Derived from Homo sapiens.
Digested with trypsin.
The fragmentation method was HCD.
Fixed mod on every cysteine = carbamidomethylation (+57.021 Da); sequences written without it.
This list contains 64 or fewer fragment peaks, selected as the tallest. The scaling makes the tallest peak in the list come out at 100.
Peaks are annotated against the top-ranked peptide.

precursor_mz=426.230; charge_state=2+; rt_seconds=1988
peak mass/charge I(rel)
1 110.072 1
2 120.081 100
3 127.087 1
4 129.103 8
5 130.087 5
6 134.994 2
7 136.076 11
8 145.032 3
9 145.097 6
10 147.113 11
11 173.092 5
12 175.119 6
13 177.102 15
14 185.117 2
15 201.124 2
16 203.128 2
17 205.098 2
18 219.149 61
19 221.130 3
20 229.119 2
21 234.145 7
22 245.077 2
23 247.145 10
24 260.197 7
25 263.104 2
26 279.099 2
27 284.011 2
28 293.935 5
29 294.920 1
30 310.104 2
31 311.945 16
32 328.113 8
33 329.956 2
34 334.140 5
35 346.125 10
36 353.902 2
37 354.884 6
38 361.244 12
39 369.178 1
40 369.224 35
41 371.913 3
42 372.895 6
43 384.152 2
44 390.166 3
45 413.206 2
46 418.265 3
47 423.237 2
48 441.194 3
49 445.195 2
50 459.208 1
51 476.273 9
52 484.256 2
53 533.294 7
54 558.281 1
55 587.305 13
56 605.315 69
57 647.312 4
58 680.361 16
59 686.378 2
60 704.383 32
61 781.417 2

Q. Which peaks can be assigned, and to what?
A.
m/z 147.113: y1
m/z 260.197: y2
m/z 361.244: y3
m/z 476.273: y4
m/z 605.315: y5
m/z 704.383: y6
m/z 247.145: b2
m/z 129.103: y1-18
m/z 130.087: y1-17
m/z 587.305: y5-18
m/z 686.378: y6-18
m/z 219.149: a2
m/z 201.124: int(VQ[Deamidated]-28)
m/z 229.119: int(VQ[Deamidated])
m/z 245.077: int(Q[Deamidated]D)
m/z 328.113: int(Q[Deamidated]DT-18)
m/z 346.125: int(Q[Deamidated]DT)
m/z 445.195: int(VQ[Deamidated]DT)
m/z 459.208: int(Q[Deamidated]DTL)
m/z 120.081: imm. F

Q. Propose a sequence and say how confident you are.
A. FVQ[Deamidated]DTLK (confidence 99%)

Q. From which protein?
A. Trafficking protein particle complex subunit 3 (TRAPPC3, O43617), residues 150 to 156.